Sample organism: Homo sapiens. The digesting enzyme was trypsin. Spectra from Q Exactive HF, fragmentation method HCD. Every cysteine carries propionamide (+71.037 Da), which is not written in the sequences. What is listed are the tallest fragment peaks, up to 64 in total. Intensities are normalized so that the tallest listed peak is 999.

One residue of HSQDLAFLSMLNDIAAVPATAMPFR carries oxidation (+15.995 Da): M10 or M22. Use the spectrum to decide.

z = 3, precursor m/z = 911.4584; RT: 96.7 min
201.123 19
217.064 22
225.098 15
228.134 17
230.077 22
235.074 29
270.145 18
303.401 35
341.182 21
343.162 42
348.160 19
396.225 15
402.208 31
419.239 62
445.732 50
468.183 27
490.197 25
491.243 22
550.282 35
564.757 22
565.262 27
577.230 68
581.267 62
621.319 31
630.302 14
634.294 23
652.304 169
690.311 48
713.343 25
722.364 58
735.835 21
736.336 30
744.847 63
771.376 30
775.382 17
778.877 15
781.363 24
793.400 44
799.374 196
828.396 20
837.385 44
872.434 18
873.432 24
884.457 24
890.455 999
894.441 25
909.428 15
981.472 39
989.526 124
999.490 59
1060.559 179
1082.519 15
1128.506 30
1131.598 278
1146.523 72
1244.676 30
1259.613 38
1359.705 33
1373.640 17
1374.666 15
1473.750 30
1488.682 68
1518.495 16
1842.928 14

The site is M10, and the peptide is written HSQDLAFLSM(+15.99)LNDIAAVPATAMPFR. Checked against y8 at 890.455, y10 at 1060.559 and y11 at 1131.598: M10 fits, no fit for M22.

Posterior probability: 99%
Interpreted peaks: 419.239 y3; 550.282 y4; 621.319 y5; 722.364 y6; 793.400 y7; 890.455 y8; 445.732 y8 2+; 989.526 y9; 1060.559 y10; 1131.598 y11; 1244.676 y12; 1359.705 y13; 1473.750 y14; 225.098 b2; 468.183 b4; 581.267 b5; 652.304 b6; 799.374 b7; 999.490 b9; 1146.523 b10; 1259.613 b11; 630.302 b11 2+; 1373.640 b12; 1488.682 b13; 744.847 b13 2+; 873.432 y8-NH3; 634.294 b6-H2O; 781.363 b7-H2O; 894.441 b8-H2O; 981.472 b9-H2O; 491.243 b9-H2O 2+; 1082.519 b10-CH4SO; 1128.506 b10-H2O; 564.757 b10-H2O 2+; 735.835 b13-H2O 2+; 736.336 b13-NH3 2+; 828.396 b15-NH3 2+; 771.376 a7; 201.123 internal LS; 217.064 internal SM(+15.99)-H2O; 228.134 internal LN; 230.077 internal ND; 235.074 internal SM(+15.99); 270.145 internal PAT; 341.182 internal PATA; 343.162 internal LND; 348.160 internal LSM(+15.99); 490.197 internal M(+15.99)LND; 565.262 b10-H2O 2+ 13C